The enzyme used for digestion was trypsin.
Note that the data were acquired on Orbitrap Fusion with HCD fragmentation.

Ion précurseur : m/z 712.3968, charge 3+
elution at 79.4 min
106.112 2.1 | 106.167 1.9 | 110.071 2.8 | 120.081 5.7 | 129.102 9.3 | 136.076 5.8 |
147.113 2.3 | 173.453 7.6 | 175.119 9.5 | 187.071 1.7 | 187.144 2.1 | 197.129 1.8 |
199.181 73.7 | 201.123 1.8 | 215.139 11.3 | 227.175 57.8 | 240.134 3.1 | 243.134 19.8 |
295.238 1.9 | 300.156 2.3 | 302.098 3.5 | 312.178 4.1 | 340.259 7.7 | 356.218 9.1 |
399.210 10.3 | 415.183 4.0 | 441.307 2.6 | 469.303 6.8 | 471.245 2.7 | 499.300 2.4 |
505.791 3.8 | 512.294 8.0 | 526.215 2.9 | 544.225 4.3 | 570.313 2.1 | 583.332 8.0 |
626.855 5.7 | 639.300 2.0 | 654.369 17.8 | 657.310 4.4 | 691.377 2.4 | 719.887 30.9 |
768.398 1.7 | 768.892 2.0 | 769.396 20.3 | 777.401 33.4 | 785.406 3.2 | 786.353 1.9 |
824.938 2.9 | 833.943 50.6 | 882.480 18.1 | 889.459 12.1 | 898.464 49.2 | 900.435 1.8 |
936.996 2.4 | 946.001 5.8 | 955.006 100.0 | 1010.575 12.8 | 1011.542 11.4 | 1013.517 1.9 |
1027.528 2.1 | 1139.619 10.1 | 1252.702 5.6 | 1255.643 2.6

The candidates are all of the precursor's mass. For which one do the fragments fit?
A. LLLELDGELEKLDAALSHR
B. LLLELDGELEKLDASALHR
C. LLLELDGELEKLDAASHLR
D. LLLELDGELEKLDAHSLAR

Option: A; peptide: LLLELDGELEKLDAALSHR. Matches (b and y ions) = 24 for A, 22 for B, 22 for C and 21 for D.

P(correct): 0.99
Peak labels: 955.006 y17++, 199.181 a2, 227.175 b2, 833.943 y15++, 898.464 y16++, 777.401 y14++, 719.887 y13++, 769.396 y7, 243.134 internal LE, 882.480 y8, 654.369 y6, 1010.575 y9, 889.459 y16-H2O++, 1011.542 y18++, 215.139 internal LE-CO, 399.210 y3, 1139.619 y10, 175.119 y1, 356.218 internal LLE, 512.294 y4, 583.332 y5, 340.259 b3, 469.303 b4, 946.001 y17-H2O++, 626.855 y11++, 1252.702 y11, 312.178 y2, 415.183 internal ELDG, 505.791 y9++, 302.098 internal DGE, 824.938 y15-H2O++, 110.071 Imm-H, 471.245 internal LELD, 441.307 a4, 691.377 y12++, 300.156 internal GEL, 570.313 y10++, 768.892 y14-NH3++, 201.123 internal LS, 187.071 internal GE, 768.398 y14-H2O++